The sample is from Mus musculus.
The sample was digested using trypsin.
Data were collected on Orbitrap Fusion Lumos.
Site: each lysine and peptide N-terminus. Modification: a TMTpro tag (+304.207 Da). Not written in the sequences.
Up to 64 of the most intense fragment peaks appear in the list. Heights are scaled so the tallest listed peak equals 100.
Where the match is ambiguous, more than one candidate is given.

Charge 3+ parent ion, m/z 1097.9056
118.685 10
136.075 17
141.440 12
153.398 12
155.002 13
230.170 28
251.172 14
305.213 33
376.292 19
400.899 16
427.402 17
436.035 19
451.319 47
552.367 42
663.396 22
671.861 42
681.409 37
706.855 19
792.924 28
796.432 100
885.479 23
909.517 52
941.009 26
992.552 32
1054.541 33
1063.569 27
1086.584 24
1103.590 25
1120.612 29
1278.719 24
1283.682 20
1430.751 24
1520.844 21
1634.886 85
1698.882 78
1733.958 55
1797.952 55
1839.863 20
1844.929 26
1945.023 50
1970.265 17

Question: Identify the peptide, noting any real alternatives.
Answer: VKDM(ox)EDLENVFYQM(ox)IDETK [very strong, 99%]

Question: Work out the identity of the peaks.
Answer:
immonium Y 136.075
cleaved tag 305.213
y1+ 451.319
y2+ 552.367
y3-H2O+ 663.396
b6++ 671.861
y3+ 681.409
b8++ 792.924
y4+ 796.432
y5+ 909.517
y6-CH4SO+ 992.552
b12++ 1054.541
y7-CH4SO+ 1120.612
b6-CH4SO+ 1278.719
y8-CH4SO+ 1283.682
y9-CH4SO+ 1430.751
b8-CH4SO+ 1520.844
b9-CH4SO+ 1634.886
b9+ 1698.882
b10-CH4SO+ 1733.958
b10+ 1797.952
b11+ 1945.023

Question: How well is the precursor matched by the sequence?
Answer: Computed m/z 1097.9030, giving +2.4 ppm error.

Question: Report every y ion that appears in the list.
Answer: y1, y2, y3, y4 and y5.

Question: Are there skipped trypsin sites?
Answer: No cut occurred after K2, so the count is 1.